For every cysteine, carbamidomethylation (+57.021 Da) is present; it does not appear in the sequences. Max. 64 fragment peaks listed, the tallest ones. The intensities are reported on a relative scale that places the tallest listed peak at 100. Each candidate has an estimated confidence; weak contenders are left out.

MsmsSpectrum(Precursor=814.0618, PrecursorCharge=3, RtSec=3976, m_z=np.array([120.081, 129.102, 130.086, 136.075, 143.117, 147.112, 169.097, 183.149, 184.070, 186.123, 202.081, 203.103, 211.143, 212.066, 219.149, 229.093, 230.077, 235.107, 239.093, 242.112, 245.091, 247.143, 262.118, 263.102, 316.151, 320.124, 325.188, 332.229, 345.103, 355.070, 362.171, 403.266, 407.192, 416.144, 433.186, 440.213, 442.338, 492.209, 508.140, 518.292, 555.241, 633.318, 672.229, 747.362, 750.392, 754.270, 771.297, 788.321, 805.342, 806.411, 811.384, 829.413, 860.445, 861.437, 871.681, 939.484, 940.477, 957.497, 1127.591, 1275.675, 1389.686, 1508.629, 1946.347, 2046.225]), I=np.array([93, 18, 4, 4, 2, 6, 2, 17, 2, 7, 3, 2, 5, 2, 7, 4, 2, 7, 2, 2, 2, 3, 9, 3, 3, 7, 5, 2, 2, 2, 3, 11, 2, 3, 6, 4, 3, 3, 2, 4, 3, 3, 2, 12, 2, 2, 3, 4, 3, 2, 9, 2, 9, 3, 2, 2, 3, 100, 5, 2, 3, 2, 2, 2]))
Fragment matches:
* 147.112 = y1
* 332.229 = y3
* 403.266 = y4
* 518.292 = y5
* 633.318 = y6
* 747.362 = y7
* 860.445 = y8
* 957.497 = y9
* 1389.686 = y13
* 262.118 = b2
* 805.342 = b7
* 129.102 = y1-H2O
* 130.086 = y1-NH3
* 939.484 = y9-H2O
* 940.477 = y9-NH3
* 245.091 = b2-NH3
* 788.321 = b7-NH3
* 183.149 = internal IP-CO
* 184.070 = internal NS-H2O
* 186.123 = internal GK
* 202.081 = internal NS
* 211.143 = internal IP
* 219.149 = internal VF-CO
* 229.093 = internal NN
* 230.077 = internal ND
* 235.107 = internal DF-CO
* 247.143 = internal VF
* 263.102 = internal DF
* 316.151 = internal SEV
* 320.124 = internal DFG
* 325.188 = internal PLN
* 345.103 = internal NDD
* 362.171 = internal FVD
* 440.213 = internal PLND
* 555.241 = internal PLNDD
* 120.081 = imm(F)
Peptide: FNNNSEVFVDFGIPLNDDAGKK
Confidence: 99%
Not ruled out: none found
Chemical formula: C109H162N28O36
Calculated monoisotopic mass: 2439.1707 Da
Mass error: -2.9 ppm
Intensity explained: 83%
Bond coverage: 11 of 21
From protein: Lipoprotein (HMPREF9195_00249, A0AA87NRG9)
Residues the ladder does not order: F1-N2, N3-V7, F8-V9, D10-I13, G20-K21

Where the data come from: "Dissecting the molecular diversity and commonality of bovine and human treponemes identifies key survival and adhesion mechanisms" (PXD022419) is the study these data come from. Proteolysis: trypsin. Instrument of acquisition: Q Exactive.